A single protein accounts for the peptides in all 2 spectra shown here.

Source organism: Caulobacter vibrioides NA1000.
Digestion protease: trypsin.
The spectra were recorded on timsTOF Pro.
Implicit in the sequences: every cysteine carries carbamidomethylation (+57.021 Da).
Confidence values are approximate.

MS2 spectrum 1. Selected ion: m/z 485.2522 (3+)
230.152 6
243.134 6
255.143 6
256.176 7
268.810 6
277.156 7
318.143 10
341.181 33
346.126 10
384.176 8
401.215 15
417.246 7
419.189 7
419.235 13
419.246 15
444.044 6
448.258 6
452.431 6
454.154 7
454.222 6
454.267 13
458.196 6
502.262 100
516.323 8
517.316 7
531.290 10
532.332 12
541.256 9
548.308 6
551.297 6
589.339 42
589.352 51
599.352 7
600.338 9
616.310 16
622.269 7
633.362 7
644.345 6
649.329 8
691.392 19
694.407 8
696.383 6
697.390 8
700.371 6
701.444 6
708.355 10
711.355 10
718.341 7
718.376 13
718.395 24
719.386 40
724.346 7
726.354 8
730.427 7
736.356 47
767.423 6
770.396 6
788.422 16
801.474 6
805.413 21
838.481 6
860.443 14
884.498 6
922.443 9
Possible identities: {"RVYLGESFTEPR": "99%"}
Fragment ions: 502.262 (y4) | 589.352 (b5) | 736.356 (y6) | 718.395 (b6) | 805.413 (b7) | 401.215 (y3) | 419.235 (b3) | 532.332 (b4) | 922.443 (y8) | 649.329 (y5) | 256.176 (b2) | 718.341 (y6-H2O) | 255.143 (y2-NH3) | 700.371 (b6-H2O)

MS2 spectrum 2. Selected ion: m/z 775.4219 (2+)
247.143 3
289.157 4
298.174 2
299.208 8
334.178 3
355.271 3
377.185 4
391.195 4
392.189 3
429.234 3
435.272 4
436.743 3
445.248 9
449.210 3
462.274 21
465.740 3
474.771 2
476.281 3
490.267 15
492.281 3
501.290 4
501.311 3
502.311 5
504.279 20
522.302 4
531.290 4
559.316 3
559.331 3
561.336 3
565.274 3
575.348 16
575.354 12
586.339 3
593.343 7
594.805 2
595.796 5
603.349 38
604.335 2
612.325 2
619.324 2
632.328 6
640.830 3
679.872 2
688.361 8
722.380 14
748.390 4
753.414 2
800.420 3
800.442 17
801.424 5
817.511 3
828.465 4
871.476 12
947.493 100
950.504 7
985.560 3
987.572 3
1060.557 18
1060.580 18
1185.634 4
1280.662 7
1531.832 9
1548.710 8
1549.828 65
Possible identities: {"LGVGYLPQEASIFR": "99%"}
Fragment ions: 947.493 (y8) | 1549.828 (precursor) | 603.349 (b6) | 462.274 (a5) | 1060.580 (y9) | 490.267 (b5) | 722.380 (y6) | 575.354 (a6) | 593.343 (y5) | 1280.662 (y11) | 632.328 (y11-NH3++) | 435.272 (y3) | 522.302 (y4) | 828.465 (b8) | 640.830 (y11++) | 334.178 (internal-GYL) | 465.740 (y8-NH3++) | 612.325 (y10++)

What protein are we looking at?
Lipopolysaccharide export system ATP-binding protein LptB (CCNA_03714, A0A0H3CCX7).

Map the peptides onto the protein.
LGVGYLPQEASIFR (85-98), RVYLGESFTEPR (238-249).

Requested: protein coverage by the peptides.
Coverage = 26/252 residues = 10%.